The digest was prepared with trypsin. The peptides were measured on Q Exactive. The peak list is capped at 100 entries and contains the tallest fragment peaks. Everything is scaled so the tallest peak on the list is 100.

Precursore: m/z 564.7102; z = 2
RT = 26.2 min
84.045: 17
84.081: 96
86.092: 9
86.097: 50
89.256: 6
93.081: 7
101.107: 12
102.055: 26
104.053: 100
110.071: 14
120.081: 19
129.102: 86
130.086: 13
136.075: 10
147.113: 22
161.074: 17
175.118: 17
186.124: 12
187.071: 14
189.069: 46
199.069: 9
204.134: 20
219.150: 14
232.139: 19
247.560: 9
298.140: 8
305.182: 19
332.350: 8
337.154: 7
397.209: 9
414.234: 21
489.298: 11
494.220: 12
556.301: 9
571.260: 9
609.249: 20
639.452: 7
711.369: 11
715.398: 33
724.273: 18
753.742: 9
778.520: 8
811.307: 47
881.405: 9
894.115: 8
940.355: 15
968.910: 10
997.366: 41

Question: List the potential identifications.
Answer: MGESDDC[Methylthio]IGR
Match probability: 0.99
Could also be: n/a

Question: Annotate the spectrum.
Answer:
  175.118 y(1) +R
  232.139 y(2) +G
  494.220 y(4) +C[Methylthio]I
  609.249 y(5) +D
  724.273 y(6) +D
  811.307 y(7) +S
  940.355 y(8) +E
  997.366 y(9) +G
  189.069 b(2) +MG
  161.074 a(2)
  84.045 imm E-18
  86.097 imm L/I
  102.055 imm E
  104.053 imm M
Probable second peptide in the scan: KGLDPEALTGK, charge 2, m/z 564.82; its peaks: y(1) 147.113, b(2) 186.124, y(2) 204.134, y(3) 305.182, b(4) 414.234, b(7) 711.369, y(7) 715.398